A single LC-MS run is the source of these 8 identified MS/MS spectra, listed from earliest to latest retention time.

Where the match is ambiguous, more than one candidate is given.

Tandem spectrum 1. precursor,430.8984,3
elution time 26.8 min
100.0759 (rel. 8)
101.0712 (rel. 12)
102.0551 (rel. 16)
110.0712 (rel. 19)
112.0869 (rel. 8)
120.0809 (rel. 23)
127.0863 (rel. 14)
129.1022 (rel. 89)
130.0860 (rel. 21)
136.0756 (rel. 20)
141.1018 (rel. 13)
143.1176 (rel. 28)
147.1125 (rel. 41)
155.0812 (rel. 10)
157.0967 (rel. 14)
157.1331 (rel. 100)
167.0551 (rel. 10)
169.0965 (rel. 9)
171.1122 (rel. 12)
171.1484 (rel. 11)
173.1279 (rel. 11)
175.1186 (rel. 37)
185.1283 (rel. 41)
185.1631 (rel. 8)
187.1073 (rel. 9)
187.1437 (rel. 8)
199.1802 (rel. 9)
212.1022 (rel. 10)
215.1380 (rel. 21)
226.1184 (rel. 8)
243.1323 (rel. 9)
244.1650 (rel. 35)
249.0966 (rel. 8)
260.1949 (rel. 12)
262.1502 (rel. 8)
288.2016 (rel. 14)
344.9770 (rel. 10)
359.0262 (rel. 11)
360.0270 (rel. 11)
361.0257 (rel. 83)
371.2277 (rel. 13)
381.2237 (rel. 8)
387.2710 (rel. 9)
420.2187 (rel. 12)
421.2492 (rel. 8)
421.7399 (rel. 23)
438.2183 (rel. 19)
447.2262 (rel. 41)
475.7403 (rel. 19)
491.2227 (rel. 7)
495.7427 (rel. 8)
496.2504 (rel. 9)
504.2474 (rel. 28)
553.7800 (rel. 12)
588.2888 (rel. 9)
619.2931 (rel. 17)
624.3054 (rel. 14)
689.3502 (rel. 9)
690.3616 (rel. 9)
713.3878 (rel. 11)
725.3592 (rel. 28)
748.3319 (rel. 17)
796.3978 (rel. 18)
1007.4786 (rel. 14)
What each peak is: 147.1125 -> y1, 244.1650 -> y2, 381.2237 -> y3, 496.2504 -> y4, 624.3054 -> y5, 725.3592 -> y6, 796.3978 -> y7, 447.2262 -> y8^2, 475.7403 -> y9^2, 1007.4786 -> y10, 504.2474 -> y10^2, 553.7800 -> y11^2, 185.1283 -> b2, 129.1022 -> y1-H2O, 130.0860 -> y1-NH3, 438.2183 -> y8-H2O^2, 157.1331 -> a2, 212.1022 -> int. GGP, 226.1184 -> int. GPA, 101.0712 -> imm Q, 110.0712 -> imm H
Candidate: ALVGGPATQDHPK (very high, 99%)

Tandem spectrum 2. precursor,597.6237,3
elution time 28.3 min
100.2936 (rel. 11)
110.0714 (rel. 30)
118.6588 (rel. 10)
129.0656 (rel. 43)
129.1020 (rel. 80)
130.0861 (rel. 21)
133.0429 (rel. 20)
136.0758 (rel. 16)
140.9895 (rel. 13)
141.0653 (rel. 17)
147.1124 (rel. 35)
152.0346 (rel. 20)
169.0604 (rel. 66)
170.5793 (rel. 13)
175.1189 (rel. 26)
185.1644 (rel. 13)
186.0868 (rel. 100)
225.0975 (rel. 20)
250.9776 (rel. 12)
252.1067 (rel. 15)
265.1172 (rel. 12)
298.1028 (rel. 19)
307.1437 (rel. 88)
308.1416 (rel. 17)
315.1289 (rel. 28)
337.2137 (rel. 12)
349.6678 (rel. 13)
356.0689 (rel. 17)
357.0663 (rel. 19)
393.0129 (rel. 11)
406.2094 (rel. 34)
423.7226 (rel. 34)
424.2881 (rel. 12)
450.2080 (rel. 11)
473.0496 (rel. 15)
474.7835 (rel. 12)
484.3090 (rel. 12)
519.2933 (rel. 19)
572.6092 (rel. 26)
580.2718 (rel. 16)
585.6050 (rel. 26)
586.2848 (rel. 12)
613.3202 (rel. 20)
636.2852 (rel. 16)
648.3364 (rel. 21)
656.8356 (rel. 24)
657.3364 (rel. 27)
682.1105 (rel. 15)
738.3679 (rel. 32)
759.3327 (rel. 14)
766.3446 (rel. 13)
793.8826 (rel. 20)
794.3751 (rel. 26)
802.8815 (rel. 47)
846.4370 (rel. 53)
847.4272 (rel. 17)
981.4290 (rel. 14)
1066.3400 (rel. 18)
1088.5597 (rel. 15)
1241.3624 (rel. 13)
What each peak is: 147.1124 -> y1, 307.1437 -> y2, 406.2094 -> y3, 519.2933 -> y4, 648.3364 -> y5, 846.4370 -> y7, 423.7226 -> y7^2, 613.3202 -> y10^2, 656.8356 -> y11^2, 738.3679 -> y12^2, 802.8815 -> y13^2, 186.0868 -> b2, 315.1289 -> b3, 636.2852 -> b11^2, 129.1020 -> y1-H2O, 130.0861 -> y1-NH3, 793.8826 -> y13-H2O^2, 794.3751 -> y13-NH3^2, 169.0604 -> b2-NH3, 298.1028 -> b3-NH3, 225.0975 -> int. SH, 252.1067 -> int. HN, 110.0714 -> imm H, 133.0429 -> imm C(cam), 136.0758 -> imm Y, 657.3364 -> y11^2 M+1
Candidate: GQEYSHNKPTEIVC(cam)K selected as M+1 (very high, 99%)

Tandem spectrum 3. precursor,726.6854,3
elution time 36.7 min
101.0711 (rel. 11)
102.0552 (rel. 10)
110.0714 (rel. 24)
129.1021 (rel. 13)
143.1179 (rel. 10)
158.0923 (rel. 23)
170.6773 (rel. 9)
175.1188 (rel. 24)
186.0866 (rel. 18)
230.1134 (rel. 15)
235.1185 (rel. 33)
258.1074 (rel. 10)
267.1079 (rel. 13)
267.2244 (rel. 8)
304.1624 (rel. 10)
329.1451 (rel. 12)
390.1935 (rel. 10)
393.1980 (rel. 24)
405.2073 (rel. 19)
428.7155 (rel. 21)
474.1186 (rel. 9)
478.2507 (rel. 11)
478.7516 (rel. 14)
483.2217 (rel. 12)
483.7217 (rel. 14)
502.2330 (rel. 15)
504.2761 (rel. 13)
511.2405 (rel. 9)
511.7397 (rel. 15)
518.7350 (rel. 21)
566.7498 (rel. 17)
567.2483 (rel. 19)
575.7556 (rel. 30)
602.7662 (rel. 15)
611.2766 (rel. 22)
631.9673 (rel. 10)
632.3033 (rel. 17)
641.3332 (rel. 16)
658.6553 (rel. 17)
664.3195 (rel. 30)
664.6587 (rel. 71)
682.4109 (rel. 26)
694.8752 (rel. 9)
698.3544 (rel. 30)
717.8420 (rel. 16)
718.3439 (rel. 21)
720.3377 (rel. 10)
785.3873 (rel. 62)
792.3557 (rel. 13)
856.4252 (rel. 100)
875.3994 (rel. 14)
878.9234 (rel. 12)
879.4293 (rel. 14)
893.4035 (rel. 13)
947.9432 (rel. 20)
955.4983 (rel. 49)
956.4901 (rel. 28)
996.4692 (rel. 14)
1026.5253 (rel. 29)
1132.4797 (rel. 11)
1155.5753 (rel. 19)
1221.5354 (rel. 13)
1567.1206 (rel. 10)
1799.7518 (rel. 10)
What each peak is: 175.1188 -> y1, 304.1624 -> y2, 405.2073 -> y3, 504.2761 -> y4, 641.3332 -> y5, 698.3544 -> y6, 785.3873 -> y7, 393.1980 -> y7^2, 856.4252 -> y8, 428.7155 -> y8^2, 955.4983 -> y9, 478.2507 -> y9^2, 1026.5253 -> y10, 1155.5753 -> y11, 878.9234 -> y17^2, 631.9673 -> y18^3, 664.3195 -> y19^3, 186.0866 -> b2, 792.3557 -> b8, 893.4035 -> b9, 511.2405 -> b10^2, 575.7556 -> b11^2, 1221.5354 -> b12, 611.2766 -> b12^2, 875.3994 -> b9-H2O, 502.2330 -> b10-H2O^2, 566.7498 -> b11-H2O^2, 567.2483 -> b11-NH3^2, 602.7662 -> b12-NH3^2, 158.0923 -> a2, 720.3377 -> precursor-NH3^3, 230.1134 -> int. TQ, 235.1185 -> int. PH, 258.1074 -> int. QE, 267.1079 -> int. HE, 329.1451 -> int. QEA, 101.0711 -> imm Q, 102.0552 -> imm E, 110.0714 -> imm H, 478.7516 -> y9^2 M+1, 511.7397 -> b10^2 M+1, 632.3033 -> y18^3 M+1, 664.6587 -> y19^3 M+1, 879.4293 -> y17^2 M+1
Candidate: NAPHEGSVTQEAVASGHVTER selected as M+2 (very high, 99%)

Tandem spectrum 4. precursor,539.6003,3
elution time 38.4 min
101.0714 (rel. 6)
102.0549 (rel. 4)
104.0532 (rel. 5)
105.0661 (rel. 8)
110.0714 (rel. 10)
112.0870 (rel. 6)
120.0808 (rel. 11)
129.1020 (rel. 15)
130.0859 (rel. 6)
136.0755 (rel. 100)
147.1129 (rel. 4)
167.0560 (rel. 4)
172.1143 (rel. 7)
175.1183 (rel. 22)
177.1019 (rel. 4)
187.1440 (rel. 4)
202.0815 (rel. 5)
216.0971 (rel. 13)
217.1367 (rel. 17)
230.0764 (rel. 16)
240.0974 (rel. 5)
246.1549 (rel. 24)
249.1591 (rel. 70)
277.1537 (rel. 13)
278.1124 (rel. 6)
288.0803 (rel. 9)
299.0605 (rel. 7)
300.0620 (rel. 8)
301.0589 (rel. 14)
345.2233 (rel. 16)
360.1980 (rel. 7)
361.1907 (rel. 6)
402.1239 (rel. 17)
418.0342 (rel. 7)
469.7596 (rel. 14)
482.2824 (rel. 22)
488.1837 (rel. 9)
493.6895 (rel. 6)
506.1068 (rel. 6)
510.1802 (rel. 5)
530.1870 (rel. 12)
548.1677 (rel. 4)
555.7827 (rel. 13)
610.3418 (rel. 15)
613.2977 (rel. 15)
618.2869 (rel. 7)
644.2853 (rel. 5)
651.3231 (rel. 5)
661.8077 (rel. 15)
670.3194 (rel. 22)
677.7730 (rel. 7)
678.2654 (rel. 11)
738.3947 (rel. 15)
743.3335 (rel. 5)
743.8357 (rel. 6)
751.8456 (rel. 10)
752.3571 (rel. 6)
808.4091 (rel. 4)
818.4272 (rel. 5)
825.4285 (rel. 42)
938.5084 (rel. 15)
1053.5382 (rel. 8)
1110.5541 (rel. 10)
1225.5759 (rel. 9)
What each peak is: 175.1183 -> y1, 246.1549 -> y2, 345.2233 -> y3, 482.2824 -> y4, 610.3418 -> y5, 738.3947 -> y6, 825.4285 -> y7, 938.5084 -> y8, 469.7596 -> y8^2, 1053.5382 -> y9, 1110.5541 -> y10, 555.7827 -> y10^2, 1225.5759 -> y11, 613.2977 -> y11^2, 670.3194 -> y12^2, 751.8456 -> y13^2, 277.1537 -> b2, 678.2654 -> b6, 361.1907 -> y6-NH3^2, 808.4091 -> y7-NH3, 661.8077 -> y12-NH3^2, 743.3335 -> y13-NH3^2, 249.1591 -> a2, 202.0815 -> int. ND-CO, 216.0971 -> int. SQ, 230.0764 -> int. ND, 278.1124 -> int. YN, 288.0803 -> int. DGD, 402.1239 -> int. NDGD, 101.0714 -> imm Q, 110.0714 -> imm H, 112.0870 -> imm R-NH3, 136.0755 -> imm Y, 743.8357 -> y13-NH3^2 M+1
Candidate: IYNDGDLSQQHVAR selected as M+1 (very high, 99%)

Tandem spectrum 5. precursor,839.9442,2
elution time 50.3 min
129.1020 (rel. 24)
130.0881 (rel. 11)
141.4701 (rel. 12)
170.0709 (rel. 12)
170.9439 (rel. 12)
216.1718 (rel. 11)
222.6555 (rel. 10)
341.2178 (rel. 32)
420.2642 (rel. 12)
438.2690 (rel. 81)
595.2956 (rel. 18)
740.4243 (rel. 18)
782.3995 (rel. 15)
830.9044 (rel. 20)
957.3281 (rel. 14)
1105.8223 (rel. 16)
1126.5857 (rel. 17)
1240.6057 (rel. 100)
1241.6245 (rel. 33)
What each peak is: 341.2178 -> y3, 438.2690 -> y4, 740.4243 -> b6, 1126.5857 -> b10, 1240.6057 -> b11, 129.1020 -> y1-H2O, 130.0881 -> y1-NH3
Candidate: RIEVLEEEAGNPPPK selected as M+1 (high, 90%)

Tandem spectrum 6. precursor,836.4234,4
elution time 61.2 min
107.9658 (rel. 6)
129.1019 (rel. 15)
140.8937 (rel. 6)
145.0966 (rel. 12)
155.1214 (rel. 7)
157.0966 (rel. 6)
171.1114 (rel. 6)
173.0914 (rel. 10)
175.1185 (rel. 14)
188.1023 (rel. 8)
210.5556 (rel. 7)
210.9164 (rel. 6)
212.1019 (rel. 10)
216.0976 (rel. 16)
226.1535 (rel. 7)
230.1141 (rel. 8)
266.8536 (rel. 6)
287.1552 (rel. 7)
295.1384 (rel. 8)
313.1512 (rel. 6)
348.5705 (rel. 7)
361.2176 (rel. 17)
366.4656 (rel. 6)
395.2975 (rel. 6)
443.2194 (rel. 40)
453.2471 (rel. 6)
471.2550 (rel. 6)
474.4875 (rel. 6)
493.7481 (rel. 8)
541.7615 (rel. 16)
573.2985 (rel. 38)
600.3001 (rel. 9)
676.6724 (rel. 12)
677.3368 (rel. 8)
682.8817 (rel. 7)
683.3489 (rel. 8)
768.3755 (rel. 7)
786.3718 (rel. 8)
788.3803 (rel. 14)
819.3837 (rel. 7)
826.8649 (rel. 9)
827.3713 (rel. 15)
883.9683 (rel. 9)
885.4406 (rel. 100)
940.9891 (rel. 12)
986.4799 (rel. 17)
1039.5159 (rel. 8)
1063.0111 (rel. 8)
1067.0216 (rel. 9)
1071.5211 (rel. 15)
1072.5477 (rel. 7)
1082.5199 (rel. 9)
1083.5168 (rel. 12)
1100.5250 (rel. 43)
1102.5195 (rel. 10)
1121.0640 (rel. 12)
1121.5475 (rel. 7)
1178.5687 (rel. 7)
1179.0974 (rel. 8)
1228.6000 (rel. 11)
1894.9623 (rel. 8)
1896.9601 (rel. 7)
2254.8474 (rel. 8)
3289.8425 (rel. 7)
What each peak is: 175.1185 -> y1, 361.2176 -> y3, 573.2985 -> y5, 287.1552 -> y5^2, 788.3803 -> y7, 885.4406 -> y8, 443.2194 -> y8^2, 986.4799 -> y9, 493.7481 -> y9^2, 1100.5250 -> y10, 173.0914 -> b2, 230.1141 -> b3, 471.2550 -> b6, 600.3001 -> b7, 786.3718 -> b8, 883.9683 -> b18^2, 940.9891 -> b19^2, 676.6724 -> b20^3, 1071.5211 -> b22^2, 1121.0640 -> b23^2, 1228.6000 -> b25^2, 683.3489 -> y6-H2O, 1082.5199 -> y10-H2O, 1083.5168 -> y10-NH3, 541.7615 -> y10-H2O^2, 212.1019 -> b3-H2O, 453.2471 -> b6-H2O, 768.3755 -> b8-H2O, 1063.0111 -> b22-NH3^2, 145.0966 -> a2, 129.1019 -> int. GV-CO, 157.0966 -> int. GV, 171.1114 -> int. GL, 188.1023 -> int. NT-CO, 216.0976 -> int. NT, 226.1535 -> int. KP, 295.1384 -> int. NTP-H2O, 313.1512 -> int. NTP
Candidate: ATGAGLEWKPKPAVTSTANM(ox)GGVNTPSQPDSVR selected as M+2 (very high, 99%)

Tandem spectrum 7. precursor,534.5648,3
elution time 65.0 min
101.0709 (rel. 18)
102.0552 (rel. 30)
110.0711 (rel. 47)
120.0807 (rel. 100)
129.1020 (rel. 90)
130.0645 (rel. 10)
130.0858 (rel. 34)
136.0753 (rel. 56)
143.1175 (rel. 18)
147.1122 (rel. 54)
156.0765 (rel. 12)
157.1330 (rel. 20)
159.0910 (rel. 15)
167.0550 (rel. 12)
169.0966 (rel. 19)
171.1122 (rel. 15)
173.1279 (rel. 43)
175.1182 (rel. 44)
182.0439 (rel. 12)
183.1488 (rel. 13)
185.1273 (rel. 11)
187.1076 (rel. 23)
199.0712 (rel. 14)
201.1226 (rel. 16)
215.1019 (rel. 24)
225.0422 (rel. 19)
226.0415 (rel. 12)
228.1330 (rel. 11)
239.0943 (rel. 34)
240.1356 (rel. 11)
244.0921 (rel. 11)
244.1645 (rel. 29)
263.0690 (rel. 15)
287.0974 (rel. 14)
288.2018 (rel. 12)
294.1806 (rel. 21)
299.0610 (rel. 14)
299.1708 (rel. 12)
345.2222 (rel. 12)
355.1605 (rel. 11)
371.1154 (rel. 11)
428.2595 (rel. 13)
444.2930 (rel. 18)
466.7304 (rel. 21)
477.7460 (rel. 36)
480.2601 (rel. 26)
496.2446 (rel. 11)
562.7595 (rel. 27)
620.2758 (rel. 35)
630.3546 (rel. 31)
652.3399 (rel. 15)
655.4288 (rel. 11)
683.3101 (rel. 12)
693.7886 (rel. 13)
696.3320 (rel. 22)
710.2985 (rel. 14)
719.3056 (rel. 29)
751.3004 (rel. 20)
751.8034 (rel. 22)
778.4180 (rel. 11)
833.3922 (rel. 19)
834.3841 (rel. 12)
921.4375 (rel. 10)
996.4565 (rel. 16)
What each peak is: 147.1122 -> y1, 294.1806 -> y2, 480.2601 -> y3, 696.3320 -> y5, 833.3922 -> y6, 996.4565 -> y7, 562.7595 -> y9^2, 620.2758 -> y10^2, 693.7886 -> y11^2, 751.3004 -> y12^2, 215.1019 -> b2, 129.1020 -> y1-H2O, 130.0858 -> y1-NH3, 719.3056 -> y12-CH4SO^2, 187.1076 -> a2, 244.0921 -> int. DGA, 110.0711 -> imm H, 120.0807 -> imm F, 136.0753 -> imm Y, 159.0910 -> imm W, 751.8034 -> y12^2 M+1
Candidate: VDM(ox)DGAYHTDWFK selected as M+1 (very high, 99%)

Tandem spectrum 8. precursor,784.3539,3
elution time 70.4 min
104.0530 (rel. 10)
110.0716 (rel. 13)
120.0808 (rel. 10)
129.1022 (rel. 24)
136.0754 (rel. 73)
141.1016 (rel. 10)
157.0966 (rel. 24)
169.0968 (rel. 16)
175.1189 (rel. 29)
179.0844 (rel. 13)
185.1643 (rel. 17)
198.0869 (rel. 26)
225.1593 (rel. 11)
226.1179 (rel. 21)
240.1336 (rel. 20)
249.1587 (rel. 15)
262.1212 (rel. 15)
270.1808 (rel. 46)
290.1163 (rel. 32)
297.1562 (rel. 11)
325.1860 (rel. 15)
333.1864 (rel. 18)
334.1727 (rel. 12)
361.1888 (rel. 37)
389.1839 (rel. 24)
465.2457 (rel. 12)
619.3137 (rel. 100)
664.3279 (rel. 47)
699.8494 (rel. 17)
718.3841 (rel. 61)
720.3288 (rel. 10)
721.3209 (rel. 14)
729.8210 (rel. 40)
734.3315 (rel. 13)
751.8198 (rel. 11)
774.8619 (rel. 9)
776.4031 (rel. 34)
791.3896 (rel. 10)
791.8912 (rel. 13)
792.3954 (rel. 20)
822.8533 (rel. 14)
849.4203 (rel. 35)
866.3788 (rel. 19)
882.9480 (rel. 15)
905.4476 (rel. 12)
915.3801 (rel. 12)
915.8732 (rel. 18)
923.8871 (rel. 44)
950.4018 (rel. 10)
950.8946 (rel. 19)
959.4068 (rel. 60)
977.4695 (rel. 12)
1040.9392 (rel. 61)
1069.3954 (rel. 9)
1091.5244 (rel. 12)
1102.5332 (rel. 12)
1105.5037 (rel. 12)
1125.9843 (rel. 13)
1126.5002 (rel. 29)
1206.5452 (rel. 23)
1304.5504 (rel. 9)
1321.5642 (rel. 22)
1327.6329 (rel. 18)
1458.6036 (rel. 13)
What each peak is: 175.1189 -> y1, 333.1864 -> y3, 718.3841 -> y7, 849.4203 -> y8, 977.4695 -> y9, 1091.5244 -> y10, 1206.5452 -> y11, 1321.5642 -> y12, 729.8210 -> y13^2, 822.8533 -> y14^2, 923.8871 -> y16^2, 959.4068 -> y17^2, 1040.9392 -> y18^2, 1125.9843 -> y20^2, 157.0966 -> b2, 270.1808 -> b3, 619.3137 -> b6, 866.3788 -> b15^2, 1304.5504 -> y12-NH3, 915.3801 -> y16-NH3^2, 950.4018 -> y17-H2O^2, 950.8946 -> y17-NH3^2, 1126.5002 -> b10-H2O, 129.1022 -> a2, 334.1727 -> int. GLY, 389.1839 -> int. MVGT, 104.0530 -> imm M, 110.0716 -> imm H, 136.0754 -> imm Y
Candidate: VGLYAN(deam)SWHDDNQMVGTQGTR selected as M+1 (high, 90%)

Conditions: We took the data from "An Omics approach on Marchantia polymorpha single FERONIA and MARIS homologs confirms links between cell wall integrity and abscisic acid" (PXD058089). organism=Marchantia polymorpha. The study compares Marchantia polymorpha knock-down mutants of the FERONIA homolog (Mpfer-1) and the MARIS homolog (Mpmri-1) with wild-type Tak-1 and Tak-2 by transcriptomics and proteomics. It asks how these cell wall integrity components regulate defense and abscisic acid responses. Experimental condition: run type: fraction series; material: thallus with rhizoids; pooled conditions: Tak-1, Tak-2, Mpfer-1, Mpmri-1; extract: strong cation exchange fractionation; fraction: SCX fraction 8. Digestion was done with trypsin. Instrument: Q Exactive Plus, HCD.